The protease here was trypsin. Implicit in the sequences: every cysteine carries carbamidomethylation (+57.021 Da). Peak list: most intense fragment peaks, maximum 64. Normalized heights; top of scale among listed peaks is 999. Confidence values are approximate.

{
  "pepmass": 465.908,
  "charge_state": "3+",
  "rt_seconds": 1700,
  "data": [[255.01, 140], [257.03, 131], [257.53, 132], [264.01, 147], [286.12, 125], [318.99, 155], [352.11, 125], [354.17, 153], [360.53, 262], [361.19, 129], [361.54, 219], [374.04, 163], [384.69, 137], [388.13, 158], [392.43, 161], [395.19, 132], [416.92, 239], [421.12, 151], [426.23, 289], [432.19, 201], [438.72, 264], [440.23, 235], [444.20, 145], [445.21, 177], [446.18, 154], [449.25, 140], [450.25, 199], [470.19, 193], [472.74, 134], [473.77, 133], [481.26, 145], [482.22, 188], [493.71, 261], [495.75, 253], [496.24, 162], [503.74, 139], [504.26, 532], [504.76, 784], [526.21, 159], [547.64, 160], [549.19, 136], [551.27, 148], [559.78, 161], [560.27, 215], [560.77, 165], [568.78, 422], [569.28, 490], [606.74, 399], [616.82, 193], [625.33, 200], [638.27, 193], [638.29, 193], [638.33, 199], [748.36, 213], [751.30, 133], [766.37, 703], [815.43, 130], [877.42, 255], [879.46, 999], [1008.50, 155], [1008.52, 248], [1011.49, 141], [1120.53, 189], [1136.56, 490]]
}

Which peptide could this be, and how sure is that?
{"KLHEEEIQELQ": 0.95}

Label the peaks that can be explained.
b6+ (766.37), b7+ (879.46), b7++ (440.23), b8++ (504.26), b9+ (1136.56), b9++ (568.78), b10++ (625.33), b6-H2O+ (748.36), b8-NH3++ (495.75), b9-H2O++ (559.78), b9-NH3++ (560.27), b10-NH3++ (616.82), b9++ isotope (569.28)

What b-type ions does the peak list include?
b6, b7, b8, b9 and b10.

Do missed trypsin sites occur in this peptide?
1 in total, after K1.

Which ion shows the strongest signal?
That peak, m/z 879.46, is b7+: the first 7 residues (KLHEEEI), charge 1+.

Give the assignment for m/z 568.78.
Identity of m/z 568.78: b9++ - the first 9 residues (KLHEEEIQE), charge 2+.